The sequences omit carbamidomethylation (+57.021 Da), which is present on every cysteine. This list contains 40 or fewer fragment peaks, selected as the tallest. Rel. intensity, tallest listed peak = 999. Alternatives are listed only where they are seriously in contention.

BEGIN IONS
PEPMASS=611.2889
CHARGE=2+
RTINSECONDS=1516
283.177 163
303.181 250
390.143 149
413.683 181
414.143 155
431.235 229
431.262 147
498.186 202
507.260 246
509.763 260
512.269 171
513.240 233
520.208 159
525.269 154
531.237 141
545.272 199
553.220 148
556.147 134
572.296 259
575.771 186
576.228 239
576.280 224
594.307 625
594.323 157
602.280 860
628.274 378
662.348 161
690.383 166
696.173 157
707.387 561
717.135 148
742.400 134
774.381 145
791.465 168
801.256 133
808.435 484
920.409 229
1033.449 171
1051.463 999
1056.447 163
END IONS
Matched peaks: 303.181 -> y2, 414.143 -> b3, 431.235 -> y3, 575.771 -> y8 2+, 594.307 -> y4, 602.280 -> p-H2O 2+, 628.274 -> b5, 707.387 -> y5, 808.435 -> y6, 1033.449 -> y7-H2O, 1051.463 -> y7
Candidates:
1. AVY[+79.9663]TLYQQR | 99%
Modifications: phosphorylation on Y3
Molecular formula: C52H81N14O18P
Theoretical neutral mass: 1220.5591 Da
Precursor error: +3.4 ppm
Protein: Testis-expressed protein 10 (TEX10, Q9NXF1)
Position in protein: 505-513
Neutral mass: 1220.563 Da

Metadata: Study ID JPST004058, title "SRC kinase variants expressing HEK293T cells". This sample is of Homo sapiens origin. The sample: strain: HEK293T; material: cell lysate; extract: TiO2 phosphopeptide enrichment. Cleaved with trypsin.